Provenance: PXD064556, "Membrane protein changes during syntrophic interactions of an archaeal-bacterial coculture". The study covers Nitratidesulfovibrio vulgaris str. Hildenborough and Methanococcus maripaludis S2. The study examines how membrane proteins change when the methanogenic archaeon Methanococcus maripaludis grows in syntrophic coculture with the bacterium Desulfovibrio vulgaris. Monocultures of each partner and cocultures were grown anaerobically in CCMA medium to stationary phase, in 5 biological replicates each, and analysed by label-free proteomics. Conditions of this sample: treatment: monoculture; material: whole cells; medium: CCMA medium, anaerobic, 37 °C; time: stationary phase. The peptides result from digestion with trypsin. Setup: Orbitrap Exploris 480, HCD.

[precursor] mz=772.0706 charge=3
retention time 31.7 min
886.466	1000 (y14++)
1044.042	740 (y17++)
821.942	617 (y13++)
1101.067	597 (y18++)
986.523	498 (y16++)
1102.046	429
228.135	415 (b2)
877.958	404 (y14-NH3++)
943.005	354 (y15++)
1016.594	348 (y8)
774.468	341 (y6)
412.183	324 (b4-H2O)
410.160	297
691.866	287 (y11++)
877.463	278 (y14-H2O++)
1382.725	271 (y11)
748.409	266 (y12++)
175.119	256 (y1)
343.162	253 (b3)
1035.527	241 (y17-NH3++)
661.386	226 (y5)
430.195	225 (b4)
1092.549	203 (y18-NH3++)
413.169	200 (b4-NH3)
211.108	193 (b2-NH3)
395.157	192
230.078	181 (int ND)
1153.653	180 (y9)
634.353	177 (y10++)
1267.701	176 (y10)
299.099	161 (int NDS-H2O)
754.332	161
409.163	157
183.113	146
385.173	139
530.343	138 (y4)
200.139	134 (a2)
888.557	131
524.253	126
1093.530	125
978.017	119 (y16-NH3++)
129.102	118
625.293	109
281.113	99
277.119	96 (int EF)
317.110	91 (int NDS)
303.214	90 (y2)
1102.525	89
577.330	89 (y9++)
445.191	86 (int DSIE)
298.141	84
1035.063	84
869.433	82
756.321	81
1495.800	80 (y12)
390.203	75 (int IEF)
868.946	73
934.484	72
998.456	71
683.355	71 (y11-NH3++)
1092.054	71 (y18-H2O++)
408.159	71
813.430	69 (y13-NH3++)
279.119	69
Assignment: INDSIEFIDNHEILMNIKR
Conf.: uncertain
Next best: LNDSIEFIDNHEILMNIKR (uncertain)
Leucine and isoleucine cannot be told apart here.